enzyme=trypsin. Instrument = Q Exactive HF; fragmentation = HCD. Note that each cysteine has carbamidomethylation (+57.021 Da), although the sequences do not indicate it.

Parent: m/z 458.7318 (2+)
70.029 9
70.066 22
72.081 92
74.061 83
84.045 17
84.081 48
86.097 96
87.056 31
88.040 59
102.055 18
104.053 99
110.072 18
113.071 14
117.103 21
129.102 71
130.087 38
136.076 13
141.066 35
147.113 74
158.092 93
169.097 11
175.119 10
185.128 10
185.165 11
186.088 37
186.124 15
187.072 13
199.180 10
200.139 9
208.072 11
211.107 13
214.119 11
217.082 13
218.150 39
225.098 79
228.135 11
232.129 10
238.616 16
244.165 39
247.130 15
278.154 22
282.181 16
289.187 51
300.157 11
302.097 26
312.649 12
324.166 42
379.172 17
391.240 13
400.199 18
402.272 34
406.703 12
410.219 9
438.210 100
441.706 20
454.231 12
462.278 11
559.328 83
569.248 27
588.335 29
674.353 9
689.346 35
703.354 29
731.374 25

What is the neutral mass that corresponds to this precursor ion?
915.449 Da, the result of (m/z minus 1.00728) times 2.

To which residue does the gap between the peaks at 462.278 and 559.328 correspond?
A difference of 97.050 is observed; it matches proline (P), residue mass 97.053.

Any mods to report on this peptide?
No, there is none to report.

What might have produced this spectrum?
NAGDPALMK
Estimated confidence: 99%
Not ruled out: none

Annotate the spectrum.
M immonium = 104.053, L/I immonium = 86.097, a2 = 158.092, y5 = 559.328, b3-H2O = 225.098, y1 = 147.113, y1-H2O = 129.102, D immonium = 88.040, K-NH3 immonium = 84.081, y1-NH3 = 130.087, b2 = 186.088, a1 = 87.056, y7 = 731.374, P immonium = 70.066, y2 = 278.154, int PAL = 282.181, y3 = 391.240, y4 = 462.278, y6 = 674.353
Probably mixed in: SHVNMTDGEIAAK (3+), giving y2 = 218.150, y3 = 289.187, b3 = 324.166, y4 = 402.272, b4 = 438.210, b5 = 569.248, y6 = 588.335